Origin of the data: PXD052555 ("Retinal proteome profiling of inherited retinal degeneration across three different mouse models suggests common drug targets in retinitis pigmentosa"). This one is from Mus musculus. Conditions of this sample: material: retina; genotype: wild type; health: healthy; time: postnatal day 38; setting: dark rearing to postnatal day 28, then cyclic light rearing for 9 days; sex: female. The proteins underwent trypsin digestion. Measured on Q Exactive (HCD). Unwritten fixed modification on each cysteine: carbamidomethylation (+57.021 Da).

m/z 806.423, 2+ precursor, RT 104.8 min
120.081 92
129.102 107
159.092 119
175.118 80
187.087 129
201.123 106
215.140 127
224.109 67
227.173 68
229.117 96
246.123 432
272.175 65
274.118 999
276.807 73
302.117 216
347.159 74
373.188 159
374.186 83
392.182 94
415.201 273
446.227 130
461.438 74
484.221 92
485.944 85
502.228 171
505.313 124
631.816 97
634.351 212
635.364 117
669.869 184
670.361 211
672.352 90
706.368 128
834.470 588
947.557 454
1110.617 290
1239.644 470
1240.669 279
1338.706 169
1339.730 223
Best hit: SWVEYLSLETTRK
Est. probability: 99%
Chemical formula: C73H114N18O23
Share of listed intensity explained: 67%
Source protein: Rod cGMP-specific 3',5'-cyclic phosphodiesterase subunit beta (Pde6b, P23440)
Residues: 694-706
Measured neutral mass: 1610.831 Da
Order not fixed by the main ion series: S1-W2, S7-L8, T10-K13
Fragment annotation: b2 (274.118), y7 (834.470), y10 (1239.644), y8 (947.557), a2 (246.123), y9 (1110.617), internal WVE (415.201), y5 (634.351), y11++ (669.869), b4 (502.228), y11 (1338.706), b3 (373.188), y4 (505.313), imm W (159.092), y1-H2O (129.102), internal LS (201.123), internal VE (229.117), internal VEY (392.182), b4-H2O (484.221)